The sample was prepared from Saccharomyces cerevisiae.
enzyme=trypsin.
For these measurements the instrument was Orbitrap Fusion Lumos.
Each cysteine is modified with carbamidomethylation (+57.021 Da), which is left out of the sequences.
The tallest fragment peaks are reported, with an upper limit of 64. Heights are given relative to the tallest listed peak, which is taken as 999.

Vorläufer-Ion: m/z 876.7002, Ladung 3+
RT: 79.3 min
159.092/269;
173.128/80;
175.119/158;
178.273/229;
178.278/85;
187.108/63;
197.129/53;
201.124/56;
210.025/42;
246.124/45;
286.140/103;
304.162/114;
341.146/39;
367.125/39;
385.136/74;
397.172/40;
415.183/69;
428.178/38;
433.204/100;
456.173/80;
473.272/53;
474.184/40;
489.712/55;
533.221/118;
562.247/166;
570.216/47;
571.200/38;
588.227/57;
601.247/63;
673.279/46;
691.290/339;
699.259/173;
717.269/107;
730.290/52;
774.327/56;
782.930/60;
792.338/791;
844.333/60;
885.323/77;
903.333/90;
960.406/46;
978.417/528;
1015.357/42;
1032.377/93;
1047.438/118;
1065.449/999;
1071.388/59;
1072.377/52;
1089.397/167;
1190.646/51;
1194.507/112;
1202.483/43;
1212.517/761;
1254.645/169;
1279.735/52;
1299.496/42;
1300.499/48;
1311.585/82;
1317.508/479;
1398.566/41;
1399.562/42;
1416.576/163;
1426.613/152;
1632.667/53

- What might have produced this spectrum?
  EGN[Deamidated]TANEGEEGLDVFSWTEEEER
Confidence: highly likely, 95%

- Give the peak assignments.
  imm W	159.092
y1	175.119
internal GLD	286.140
y2	304.162
b4-H2O	385.136
internal EGLD	415.183
y3	433.204
b5-H2O	456.173
b5	474.184
y7^2+	489.712
y4	562.247
b6-H2O	570.216
b6-NH3	571.200
b6	588.227
y5-H2O	673.279
y5	691.290
b7-H2O	699.259
b7	717.269
y6-H2O	774.327
y6	792.338
b9-H2O	885.323
b9	903.333
y7-H2O	960.406
y7	978.417
b10-NH3	1015.357
b10	1032.377
y8-H2O	1047.438
y8	1065.449
b11-H2O	1071.388
b11-NH3	1072.377
b11	1089.397
y9-H2O	1194.507
b12	1202.483
y9	1212.517
b13-H2O	1299.496
b13-H2O isotope	1300.499
y10	1311.585
b13	1317.508
b14-H2O	1398.566
b14-NH3	1399.562
b14	1416.576
y11	1426.613
b16-H2O	1632.667

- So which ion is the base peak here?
  m/z 1065.449 corresponds to y8, i.e. the last 8 residues (SWTEEEER), charge 1+.

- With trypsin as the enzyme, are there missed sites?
  There are none.

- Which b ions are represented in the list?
  b5, b6, b7, b9, b10, b11, b12, b13 and b14.